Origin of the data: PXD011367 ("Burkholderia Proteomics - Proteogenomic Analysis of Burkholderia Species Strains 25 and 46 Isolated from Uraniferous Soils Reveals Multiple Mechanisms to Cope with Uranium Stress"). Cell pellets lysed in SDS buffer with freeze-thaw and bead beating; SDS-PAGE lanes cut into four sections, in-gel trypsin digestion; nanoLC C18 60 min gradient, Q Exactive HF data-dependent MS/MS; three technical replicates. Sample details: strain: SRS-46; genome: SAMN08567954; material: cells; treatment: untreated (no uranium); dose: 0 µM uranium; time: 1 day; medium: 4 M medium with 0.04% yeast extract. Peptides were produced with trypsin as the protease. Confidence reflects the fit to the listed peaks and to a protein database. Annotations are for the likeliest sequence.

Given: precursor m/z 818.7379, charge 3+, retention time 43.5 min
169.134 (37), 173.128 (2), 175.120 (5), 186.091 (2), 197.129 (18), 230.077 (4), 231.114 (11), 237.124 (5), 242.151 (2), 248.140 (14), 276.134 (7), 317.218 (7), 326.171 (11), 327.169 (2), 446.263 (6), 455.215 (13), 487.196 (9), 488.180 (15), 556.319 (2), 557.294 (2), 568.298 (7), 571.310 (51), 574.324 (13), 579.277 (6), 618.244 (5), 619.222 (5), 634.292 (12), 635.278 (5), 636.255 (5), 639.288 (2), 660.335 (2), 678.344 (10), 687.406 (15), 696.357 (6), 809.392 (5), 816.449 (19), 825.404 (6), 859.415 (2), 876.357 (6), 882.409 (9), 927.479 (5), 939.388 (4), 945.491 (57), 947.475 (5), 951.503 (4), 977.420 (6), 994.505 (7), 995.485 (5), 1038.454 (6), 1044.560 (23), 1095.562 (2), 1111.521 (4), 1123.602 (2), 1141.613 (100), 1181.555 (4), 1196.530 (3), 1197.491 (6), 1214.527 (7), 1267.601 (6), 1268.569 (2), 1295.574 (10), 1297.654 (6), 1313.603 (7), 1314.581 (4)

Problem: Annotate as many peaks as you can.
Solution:
  317.218 y3 +GIK
  446.263 y4 +E
  574.324 y5 +Q
  687.406 y6 +I
  816.449 y7 +E
  945.491 y8 +E
  1044.560 y9 +V
  1141.613 y10 +P
  571.310 y10 2+
  276.134 b2 +QF
  1214.527 b11
  557.294 y5-NH3
  927.479 y8-H2O
  1123.602 y10-H2O
  487.196 b5-H2O
  488.180 b5-NH3
  619.222 b6-NH3
  876.357 b8-NH3
  1197.491 b11-NH3
  1295.574 b12-H2O
  248.140 a2
  169.134 internal VP-CO
  197.129 internal VP
  230.077 internal GGD
  242.151 internal IQ
  326.171 internal PVE
  455.215 internal PVEE
  568.298 internal PVEEI
  696.357 internal PVEEIQ

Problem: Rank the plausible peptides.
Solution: QFGGDMKETYGVPVEEIQEGIK
Certainty: 0.99

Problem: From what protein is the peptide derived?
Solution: Fructose-1,6-bisphosphate aldolase (C5615_05545, A0A2S8J0T0, Burkholderia cepacia), residues 247 to 268 (other genes whose proteins hold it: 4).

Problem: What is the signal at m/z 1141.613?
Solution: Ion y10 is the peak at m/z 1141.613: the last 10 residues (PVEEIQEGIK), charge 1+.

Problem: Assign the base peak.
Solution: The ion at m/z 1141.613 is y10, corresponding to the last 10 residues (PVEEIQEGIK), charge 1+.